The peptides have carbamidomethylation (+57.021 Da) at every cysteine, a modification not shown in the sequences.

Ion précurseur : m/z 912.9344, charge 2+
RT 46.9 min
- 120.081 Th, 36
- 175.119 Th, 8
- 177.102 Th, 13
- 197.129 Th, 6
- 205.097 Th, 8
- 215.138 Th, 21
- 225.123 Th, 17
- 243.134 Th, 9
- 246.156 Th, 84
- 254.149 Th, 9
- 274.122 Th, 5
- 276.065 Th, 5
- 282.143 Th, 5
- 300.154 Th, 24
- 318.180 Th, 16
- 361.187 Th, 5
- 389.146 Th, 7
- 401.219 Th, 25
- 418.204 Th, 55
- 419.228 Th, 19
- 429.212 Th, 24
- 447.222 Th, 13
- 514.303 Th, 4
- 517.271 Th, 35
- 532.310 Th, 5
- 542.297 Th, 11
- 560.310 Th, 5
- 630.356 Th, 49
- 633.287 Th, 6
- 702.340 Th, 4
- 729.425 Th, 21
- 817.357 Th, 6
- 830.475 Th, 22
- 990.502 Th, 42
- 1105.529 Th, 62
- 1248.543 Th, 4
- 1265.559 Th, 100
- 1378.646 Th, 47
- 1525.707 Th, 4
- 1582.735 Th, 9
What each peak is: 120.081 (F immonium); 175.119 (y1); 177.102 (internal GF-CO); 205.097 (internal GF); 215.138 (a2); 225.123 (b2-H2O); 243.134 (b2); 246.156 (y2); 274.122 (internal LC); 276.065 (internal CD); 282.143 (b3-H2O); 300.154 (b3); 318.180 (internal LGF); 389.146 (internal LCD); 418.204 (y4); 419.228 (a4); 429.212 (b4-H2O); 447.222 (b4); 517.271 (y5); 532.310 (a5); 542.297 (b5-H2O); 560.310 (b5); 630.356 (y6); 633.287 (y11^2); 729.425 (y7); 817.357 (b7-H2O); 830.475 (y8); 990.502 (y9); 1105.529 (y10); 1248.543 (y11-NH3); 1265.559 (y11); 1378.646 (y12); 1525.707 (y13); 1582.735 (y14)
Peptide matches: {"ELGFLCDCTVLVGDAR": "very high"}
Mods: only the fixed ones
Formula: C77H125N21O26S2
Calculated mass: 1823.8546 Da
Intensity explained: 94%
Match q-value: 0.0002
Precursor neutral mass: 1823.854 Da
Order not fixed by the main ion series: E1-L2, G13-D14

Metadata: Conditions of this sample: run type: standard; material: synthetic tryptic peptide pool. Run on Orbitrap Fusion ETD, fragmented with HCD. Material: synthetic peptides.